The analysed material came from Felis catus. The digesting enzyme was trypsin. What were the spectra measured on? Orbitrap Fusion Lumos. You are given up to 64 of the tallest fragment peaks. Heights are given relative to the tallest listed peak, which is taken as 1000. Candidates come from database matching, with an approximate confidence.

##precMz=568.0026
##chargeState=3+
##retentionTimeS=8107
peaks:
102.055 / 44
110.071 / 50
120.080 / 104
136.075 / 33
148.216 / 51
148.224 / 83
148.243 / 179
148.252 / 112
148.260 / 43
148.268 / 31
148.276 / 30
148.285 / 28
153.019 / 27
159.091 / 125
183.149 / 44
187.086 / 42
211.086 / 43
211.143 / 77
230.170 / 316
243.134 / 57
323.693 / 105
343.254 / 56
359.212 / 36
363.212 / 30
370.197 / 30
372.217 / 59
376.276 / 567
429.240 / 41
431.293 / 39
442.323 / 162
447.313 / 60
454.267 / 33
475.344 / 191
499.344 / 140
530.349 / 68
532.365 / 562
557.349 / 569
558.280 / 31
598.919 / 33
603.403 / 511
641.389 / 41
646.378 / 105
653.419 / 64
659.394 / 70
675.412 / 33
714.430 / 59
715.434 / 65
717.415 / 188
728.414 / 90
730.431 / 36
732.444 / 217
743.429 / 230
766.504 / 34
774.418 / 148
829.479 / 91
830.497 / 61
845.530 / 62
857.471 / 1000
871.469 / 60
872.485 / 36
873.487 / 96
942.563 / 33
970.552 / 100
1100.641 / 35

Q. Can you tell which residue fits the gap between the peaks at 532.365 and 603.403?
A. A difference of 71.038 is observed; it matches alanine (A), residue mass 71.037.

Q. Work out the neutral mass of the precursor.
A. 1700.986 Da, from (m/z − 1.00728) × 3.

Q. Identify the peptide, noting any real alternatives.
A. (tmt)-LVDWNLEAGVK(tmt), almost certain, 99%

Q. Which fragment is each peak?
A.
857.471  b5
557.349  b3
376.276  y1
532.365  y3
603.403  y4
230.170  tag ion
743.429  b4
732.444  y5
475.344  y2
442.323  b2
159.091  Imm-W
970.552  b6
829.479  a5
715.434  a4
845.530  y6
714.430  y5-H2O
243.134  internal-LE
343.254  b1
102.055  Imm-E
942.563  a6

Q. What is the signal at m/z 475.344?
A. The peak at m/z 475.344 belongs to y2, i.e. the last 2 residues (VK), charge 1+.

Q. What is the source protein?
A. 15-hydroxyprostaglandin dehydrogenase [NAD(+)] (HIBADH, A0ABI7WT88), residues 69 to 79.